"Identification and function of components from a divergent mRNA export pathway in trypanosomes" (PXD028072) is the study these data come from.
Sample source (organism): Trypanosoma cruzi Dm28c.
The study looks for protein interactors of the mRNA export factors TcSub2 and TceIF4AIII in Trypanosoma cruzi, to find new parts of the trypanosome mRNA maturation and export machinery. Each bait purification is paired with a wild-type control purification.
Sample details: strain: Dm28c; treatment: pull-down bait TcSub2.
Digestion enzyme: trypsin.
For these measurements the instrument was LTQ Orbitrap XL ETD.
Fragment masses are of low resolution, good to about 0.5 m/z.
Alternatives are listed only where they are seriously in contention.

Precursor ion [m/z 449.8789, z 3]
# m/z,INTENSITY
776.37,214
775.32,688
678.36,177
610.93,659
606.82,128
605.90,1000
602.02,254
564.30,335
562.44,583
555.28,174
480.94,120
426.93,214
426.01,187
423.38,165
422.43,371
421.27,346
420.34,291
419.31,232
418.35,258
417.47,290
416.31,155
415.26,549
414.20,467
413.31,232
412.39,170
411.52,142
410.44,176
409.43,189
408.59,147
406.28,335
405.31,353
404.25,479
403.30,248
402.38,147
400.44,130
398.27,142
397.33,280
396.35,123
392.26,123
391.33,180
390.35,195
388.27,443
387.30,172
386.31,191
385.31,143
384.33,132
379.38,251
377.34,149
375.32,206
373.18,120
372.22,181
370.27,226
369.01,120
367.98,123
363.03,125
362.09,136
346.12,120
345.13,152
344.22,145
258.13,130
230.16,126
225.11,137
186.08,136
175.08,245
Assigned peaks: 175.08 = y1+, 225.11 = b2+, 388.27 = b3+ or y7++, 404.25 = y11+++, 421.27 = b8++, 480.94 = y9++, 555.28 = b5-H2O+, 562.44 = y10++, 564.30 = y5+, 605.90 = y11++, 678.36 = y6+, 775.32 = y7+, 776.37 = y7+ isotope
Ranking:
1. HSYGKPNGTC(+57.02)AR [0.99]
Precursor mass error: -0.1 ppm
Bonds covered: 8 of 11
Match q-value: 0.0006
Order taken from the database: G4-K5, T9-A11